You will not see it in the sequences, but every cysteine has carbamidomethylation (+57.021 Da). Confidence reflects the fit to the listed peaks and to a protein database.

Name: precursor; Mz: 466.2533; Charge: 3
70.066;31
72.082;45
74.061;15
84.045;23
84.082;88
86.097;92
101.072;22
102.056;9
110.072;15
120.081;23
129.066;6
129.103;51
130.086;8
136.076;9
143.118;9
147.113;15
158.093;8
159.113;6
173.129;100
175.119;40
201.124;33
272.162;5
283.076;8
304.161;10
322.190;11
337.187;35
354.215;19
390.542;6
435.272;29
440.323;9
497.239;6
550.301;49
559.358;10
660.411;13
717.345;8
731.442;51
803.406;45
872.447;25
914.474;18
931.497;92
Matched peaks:
- y1 +R, 175.119
- b2 +LS, 201.124
- y1-17, 158.093
- a2, 173.129
- int(LAS), 272.162
- imm V, 72.082
- imm Q-17, 84.045
- imm L/I, 86.097
- imm Q, 101.072
- imm H, 110.072
Top hit: LSSVLASHQDLAR
Confidence: uncertain, 45%
Alternative assignments: none
Precursor neutral mass: 1395.738 Da

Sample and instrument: The specimen is from Sordaria macrospora. The study establishes TurboID-based proximity labeling (BioID) in the filamentous fungus Sordaria macrospora, using the STRIPAK complex interactor SCI1 as bait. Four biological replicates of a deletion strain complemented with SCI1-TurboID and four of a control strain expressing free TurboID were biotin-boosted, and biotinylated proteins were affinity-enriched and quantified label-free. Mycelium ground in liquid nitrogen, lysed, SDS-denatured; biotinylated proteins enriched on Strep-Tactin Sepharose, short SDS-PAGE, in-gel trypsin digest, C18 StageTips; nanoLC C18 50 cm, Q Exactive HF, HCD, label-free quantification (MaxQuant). Experimental condition: material: mycelium; medium: Sordaria Westergaard's medium with 50 nM biotin and 40 mg/L arginine; time: 4 days growth; treatment: biotin boost 10 µM, 30 min; extract: biotin affinity purification (Strep-Tactin). Protein digestion was performed with trypsin. The spectra were recorded on Q Exactive HF. Charge deconvolution was applied to those fragments whose charge was readable.